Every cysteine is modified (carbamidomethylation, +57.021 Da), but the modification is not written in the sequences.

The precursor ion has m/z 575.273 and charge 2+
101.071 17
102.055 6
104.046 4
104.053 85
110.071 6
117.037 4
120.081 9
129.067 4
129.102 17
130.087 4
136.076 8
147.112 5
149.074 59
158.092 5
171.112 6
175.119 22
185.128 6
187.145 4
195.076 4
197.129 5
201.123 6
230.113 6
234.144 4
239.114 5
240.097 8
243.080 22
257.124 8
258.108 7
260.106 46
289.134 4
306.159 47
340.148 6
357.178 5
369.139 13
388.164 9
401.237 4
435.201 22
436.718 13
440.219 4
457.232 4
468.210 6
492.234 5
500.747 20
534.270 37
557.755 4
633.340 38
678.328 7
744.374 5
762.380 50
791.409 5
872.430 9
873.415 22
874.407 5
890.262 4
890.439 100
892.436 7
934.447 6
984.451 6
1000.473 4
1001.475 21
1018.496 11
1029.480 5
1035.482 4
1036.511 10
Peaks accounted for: 175.12 y1 +R, 306.16 y2 +M, 435.20 y3 +E, 534.27 y4 +V, 633.34 y5 +V, 762.38 y6 +E, 890.44 y7 +Q, 1018.50 y8 +Q, 260.11 b2 +MQ, 388.16 b3 +Q, 158.09 y1-17, 289.13 y2-17, 744.37 y6-18, 872.43 y7-18, 873.42 y7-17, 436.72 y7-18^2+, 1001.48 y8-17, 500.75 y8-18^2+, 243.08 b2-17, 230.11 internal QE-28, 240.10 internal QE-18, 257.12 internal QQ, 258.11 internal QE, 357.18 internal QEV, 457.23 internal EVVE, 101.07 Q immonium, 102.06 E immonium, 104.05 M immonium
Suggested sequence: MQQEVVEMR
Est. probability: 99%
Not ruled out: none
Species: Homo sapiens
Stretches of unproven order: none

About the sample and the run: Sample organism: Homo sapiens. Recorded for this sample: strain: HEK293; material: cultured cells; genotype: expressing wild-type SELENON (FLAG-tagged); treatment: sodium selenite; dose: 1 µM; extract: whole-cell lysate, gel-separated. The proteins underwent trypsin digestion. Spectra were acquired by HCD fragmentation; the instrument was Q Exactive.